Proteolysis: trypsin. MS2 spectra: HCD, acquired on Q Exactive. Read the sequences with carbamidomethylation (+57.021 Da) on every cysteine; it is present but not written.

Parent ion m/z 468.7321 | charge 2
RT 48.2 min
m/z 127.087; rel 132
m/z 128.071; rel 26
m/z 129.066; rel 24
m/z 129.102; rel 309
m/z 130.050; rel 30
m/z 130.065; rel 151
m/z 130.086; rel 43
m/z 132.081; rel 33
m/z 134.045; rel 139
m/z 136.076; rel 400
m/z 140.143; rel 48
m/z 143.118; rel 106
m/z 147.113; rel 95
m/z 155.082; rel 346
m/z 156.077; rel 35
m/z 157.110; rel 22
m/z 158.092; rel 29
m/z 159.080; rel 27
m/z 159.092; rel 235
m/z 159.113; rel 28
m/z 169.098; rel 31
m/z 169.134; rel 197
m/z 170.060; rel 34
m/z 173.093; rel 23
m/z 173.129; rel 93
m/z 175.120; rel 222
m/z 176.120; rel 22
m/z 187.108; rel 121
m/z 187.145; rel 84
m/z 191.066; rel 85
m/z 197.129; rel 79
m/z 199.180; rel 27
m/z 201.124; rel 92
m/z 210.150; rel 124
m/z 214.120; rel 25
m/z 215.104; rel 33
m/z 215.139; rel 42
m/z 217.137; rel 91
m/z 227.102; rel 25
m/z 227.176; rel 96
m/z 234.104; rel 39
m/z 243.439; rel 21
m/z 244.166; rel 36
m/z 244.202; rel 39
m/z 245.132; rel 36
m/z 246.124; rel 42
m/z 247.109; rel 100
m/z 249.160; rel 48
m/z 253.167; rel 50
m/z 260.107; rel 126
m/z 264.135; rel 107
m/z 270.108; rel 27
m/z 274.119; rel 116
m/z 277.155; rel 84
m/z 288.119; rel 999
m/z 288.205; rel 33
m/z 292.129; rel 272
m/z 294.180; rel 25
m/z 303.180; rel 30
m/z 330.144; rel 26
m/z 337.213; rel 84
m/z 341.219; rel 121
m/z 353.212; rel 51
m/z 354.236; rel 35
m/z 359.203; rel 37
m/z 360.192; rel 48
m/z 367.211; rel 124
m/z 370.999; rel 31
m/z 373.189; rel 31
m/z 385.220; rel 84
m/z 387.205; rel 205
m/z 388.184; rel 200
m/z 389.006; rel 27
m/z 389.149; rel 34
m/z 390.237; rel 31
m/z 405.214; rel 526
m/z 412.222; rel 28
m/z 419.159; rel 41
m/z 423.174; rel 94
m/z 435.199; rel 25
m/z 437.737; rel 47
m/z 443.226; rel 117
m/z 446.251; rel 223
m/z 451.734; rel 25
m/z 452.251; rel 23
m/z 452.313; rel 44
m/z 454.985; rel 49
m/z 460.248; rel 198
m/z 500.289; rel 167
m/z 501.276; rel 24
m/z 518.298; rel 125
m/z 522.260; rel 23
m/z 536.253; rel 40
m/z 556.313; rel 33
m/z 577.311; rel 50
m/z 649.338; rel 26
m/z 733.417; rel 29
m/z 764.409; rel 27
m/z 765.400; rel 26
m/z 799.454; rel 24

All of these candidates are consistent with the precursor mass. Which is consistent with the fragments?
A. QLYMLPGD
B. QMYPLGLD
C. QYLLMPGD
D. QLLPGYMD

The answer is QYLLMPGD, option C.

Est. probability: 99%
Explained peaks: 134.045 (y1+), 136.076 (imm(Y)), 191.066 (y2+), 264.135 (a2+), 270.108 (y3-H2O+), 274.119 (b2-H2O+), 288.119 (y3+), 292.129 (b2+), 387.205 (b3-H2O+), 388.184 (b3-NH3+), 390.237 (int(YLL)), 405.214 (b3+), 419.159 (y4+), 500.289 (b4-H2O+), 501.276 (b4-NH3+), 518.298 (b4+), 649.338 (b5+)